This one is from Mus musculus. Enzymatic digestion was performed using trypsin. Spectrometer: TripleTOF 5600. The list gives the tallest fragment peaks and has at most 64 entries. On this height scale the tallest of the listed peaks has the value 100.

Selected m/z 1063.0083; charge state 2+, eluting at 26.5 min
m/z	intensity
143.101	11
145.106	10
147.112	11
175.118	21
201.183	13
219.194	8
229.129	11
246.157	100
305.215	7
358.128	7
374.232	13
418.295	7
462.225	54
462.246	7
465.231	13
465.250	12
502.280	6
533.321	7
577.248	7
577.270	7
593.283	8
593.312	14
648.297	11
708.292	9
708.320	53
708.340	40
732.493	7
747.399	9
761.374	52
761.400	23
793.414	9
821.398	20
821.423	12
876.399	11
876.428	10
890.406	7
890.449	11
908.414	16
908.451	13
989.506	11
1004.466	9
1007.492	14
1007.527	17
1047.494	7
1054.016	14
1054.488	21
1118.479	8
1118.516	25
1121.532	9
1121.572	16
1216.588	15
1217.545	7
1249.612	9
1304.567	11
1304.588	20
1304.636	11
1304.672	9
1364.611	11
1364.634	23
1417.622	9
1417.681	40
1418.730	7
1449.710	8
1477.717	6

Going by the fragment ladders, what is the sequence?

Precursor m/z = 1063.0083, charge = 2+, neutral mass = 2124.002 Da.

y series read C-terminus first; origin at water plus a proton (19.018):
y1 175.118: +156.100 = R
y2 246.157: +71.039 = A
y4 462.225: +216.068 = a mass that would fit D + T, or E + S
y5 577.248: +115.023 = D
y6 648.297: +71.049 = A
y7 761.374: +113.077 = L/I
y8 876.399: +115.025 = D
y9 1004.466: +128.067 = Q
y10 1118.516: +114.050 = N
y? 1417.681: +299.165 = a mass that would fit L/I + W
The last y ion falls 707.33 short of MH+, which corresponds to a stretch that the mass alone does not identify

The b series goes from the N-terminus, and its starting value is a proton (1.007):
b1 465.250: +464.243 = C(+57.02) with the terminal +304.21
b2 593.312: +128.062 = Q
b3 708.320: +115.008 = D
b4 821.423: +113.103 = L/I
b5 908.451: +87.028 = S
b6 1007.527: +99.076 = V
b7 1121.572: +114.045 = N
b8 1249.612: +128.040 = Q
b9 1364.634: +115.022 = D
b10 1477.717: +113.083 = L/I

Putting the steps together: [iTRAQ8plex]-C[Carbamidomethyl]QDLSVNQDLAD<gap 216.068>AR. This is not a full sequence. Mass does not tell L from I, so L stands for either.

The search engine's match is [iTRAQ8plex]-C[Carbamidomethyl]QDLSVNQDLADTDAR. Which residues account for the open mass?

The gap of 216.068 is TD, calculated 216.075.
Total: 2124.006 Da calculated, 2124.002 Da from the precursor.

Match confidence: 99%
Peaks accounted for: 175.12 y1 | 229.13 y2-NH3 | 246.16 y2 | 305.22 intact tag | 462.23 y4 | 465.25 b1 | 577.25 y5 | 593.31 b2 | 648.30 y6 | 708.32 b3 | 761.37 y7 | 793.41 a4 | 821.42 b4 | 876.40 y8 | 890.45 b5-H2O | 908.45 b5 | 989.51 b6-H2O | 1004.47 y9 | 1007.53 b6 | 1054.02 parent-H2O++ | 1054.49 parent-NH3++ | 1118.52 y10 | 1121.57 b7 | 1249.61 b8 | 1304.59 y12 | 1364.63 b9 | 1417.68 y13 | 1477.72 b10